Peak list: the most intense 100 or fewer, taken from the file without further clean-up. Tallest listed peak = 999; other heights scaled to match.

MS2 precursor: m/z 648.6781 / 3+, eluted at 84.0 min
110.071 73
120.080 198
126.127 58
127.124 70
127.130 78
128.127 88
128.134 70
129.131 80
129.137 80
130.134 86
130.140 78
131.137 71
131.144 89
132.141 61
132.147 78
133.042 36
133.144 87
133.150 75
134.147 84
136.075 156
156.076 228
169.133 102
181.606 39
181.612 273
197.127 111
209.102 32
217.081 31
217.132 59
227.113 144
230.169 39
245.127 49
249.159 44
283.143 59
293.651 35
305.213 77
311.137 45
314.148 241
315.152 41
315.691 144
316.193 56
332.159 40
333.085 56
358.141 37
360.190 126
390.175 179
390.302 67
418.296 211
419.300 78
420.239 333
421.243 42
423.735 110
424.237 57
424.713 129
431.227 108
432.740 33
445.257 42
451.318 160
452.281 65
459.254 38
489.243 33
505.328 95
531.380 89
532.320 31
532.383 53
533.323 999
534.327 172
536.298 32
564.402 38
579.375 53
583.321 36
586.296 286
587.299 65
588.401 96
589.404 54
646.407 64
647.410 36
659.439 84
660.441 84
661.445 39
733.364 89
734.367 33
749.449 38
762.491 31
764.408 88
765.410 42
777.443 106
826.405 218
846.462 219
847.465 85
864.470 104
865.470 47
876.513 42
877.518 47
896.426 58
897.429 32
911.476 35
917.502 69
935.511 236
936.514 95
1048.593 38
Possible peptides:
  [TMTpro]-DIPFSAIYFPVYAH (99%)
Modifications: a TMTpro tag on the N-terminus
Elemental formula: C90[13C]7H135N17[15N]2O23
Backbone bonds with an ion: 12 of 13
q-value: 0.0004
Organism: Homo sapiens
Neutral mass: 1943.012 Da
Residues the ladder does not order: P3-F4
Fragment ions:
- y1+, 156.076
- y2+, 227.113
- y3+, 390.175
- y4+, 489.243
- y4++, 245.127
- y5+, 586.296
- y5++, 293.651
- y6+, 733.364
- y7+, 896.426
- b1+, 420.239
- b2+, 533.323
- b4+, 777.443
- b5+, 864.470
- b6+, 935.511
- b7+, 1048.593
- y2-H2O+, 209.102
- b5-H2O+, 846.462
- b6-H2O+, 917.502
- a2+, 505.328
- a4+, 749.449
- PV-CO internal, 169.133
- PV internal, 197.127
- YF-CO internal, 283.143
- YF internal, 311.137
- PFS-H2O internal, 314.148
- PFS internal, 332.159
- PVY internal, 360.190
- PVYA internal, 431.227
- immonium H, 110.071
- immonium F, 120.080
- immonium Y, 136.075
- intact tag, 305.213
- tag reporter, 126.127
- tag reporter, 127.124
- tag reporter, 127.130
- tag reporter, 128.127
- tag reporter, 128.134
- tag reporter, 129.131
- tag reporter, 129.137
- tag reporter, 130.134
- tag reporter, 130.140
- tag reporter, 131.137
- tag reporter, 131.144
- tag reporter, 132.141
- tag reporter, 132.147
- tag reporter, 133.144
- tag reporter, 133.150
- tag reporter, 134.147
- PFS-H2O internal iso1, 315.152
- b1+ iso1, 421.243
- b2+ iso1, 534.327
- y5+ iso1, 587.299
- y6+ iso1, 734.367
- b5-H2O+ iso1, 847.465
- b5+ iso1, 865.470
- y7+ iso1, 897.429
- b6+ iso1, 936.514

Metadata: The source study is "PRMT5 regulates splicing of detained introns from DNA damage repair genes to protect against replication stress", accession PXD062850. Organism: Homo sapiens. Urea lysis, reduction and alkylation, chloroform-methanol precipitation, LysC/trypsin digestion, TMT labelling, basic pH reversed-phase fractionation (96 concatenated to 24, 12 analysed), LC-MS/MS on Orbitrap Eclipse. Enzymatic digestion was performed using trypsin. Instrument used: Orbitrap Eclipse. Fragmentation used: HCD.